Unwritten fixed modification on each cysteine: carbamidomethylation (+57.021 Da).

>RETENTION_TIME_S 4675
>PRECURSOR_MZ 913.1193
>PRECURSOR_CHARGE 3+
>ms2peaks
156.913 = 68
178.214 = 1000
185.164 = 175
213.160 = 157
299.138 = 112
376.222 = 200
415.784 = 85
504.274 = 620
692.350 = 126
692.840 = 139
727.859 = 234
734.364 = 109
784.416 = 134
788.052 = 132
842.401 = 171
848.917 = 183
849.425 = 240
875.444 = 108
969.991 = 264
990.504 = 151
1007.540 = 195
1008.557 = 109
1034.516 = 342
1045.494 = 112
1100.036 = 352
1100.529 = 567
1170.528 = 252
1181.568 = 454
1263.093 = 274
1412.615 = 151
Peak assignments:
y10: 1007.540
y10²⁺: 504.274
y13²⁺: 692.350
y14²⁺: 727.859
y15²⁺: 784.416
y16²⁺: 848.917
y17²⁺: 969.991
y18²⁺: 1034.516
y19²⁺: 1100.036
y20²⁺: 1181.568
y20³⁺: 788.052
y21²⁺: 1263.093
y21³⁺: 842.401
b2: 213.160
b3: 376.222
b8: 1170.528
y10-NH3: 990.504
a2: 185.164
y16²⁺ iso1: 849.425
y19²⁺ iso1: 1100.529
Top candidate: VLYYMEK[+114.0429]ELANFDPSRPGPPSGR
Estimated probability: 90%
Other contenders: -
Mods: a diglycine remnant of ubiquitin on K7 | Chemical formula: C122H185N33O37S | Backbone bonds with an ion: 10 of 22 | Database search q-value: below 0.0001 | Species: Homo sapiens | Order taken from the database: V1-L2, N11-D13, P14-R23

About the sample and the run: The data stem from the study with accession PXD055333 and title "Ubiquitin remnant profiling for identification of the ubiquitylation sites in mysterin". The sample under study is from Homo sapiens. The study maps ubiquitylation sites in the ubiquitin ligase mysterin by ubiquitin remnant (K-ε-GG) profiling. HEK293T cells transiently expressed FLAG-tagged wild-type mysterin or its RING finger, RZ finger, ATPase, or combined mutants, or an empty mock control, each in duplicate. Conditions of this sample: strain: HEK293T; material: cells; genotype: mysterin RING finger mutant (H4014N) overexpression; extract: K-ε-GG ubiquitin remnant peptide enrichment. The digesting enzyme was trypsin. Fragmentation by HCD; spectra measured on Orbitrap Fusion Lumos.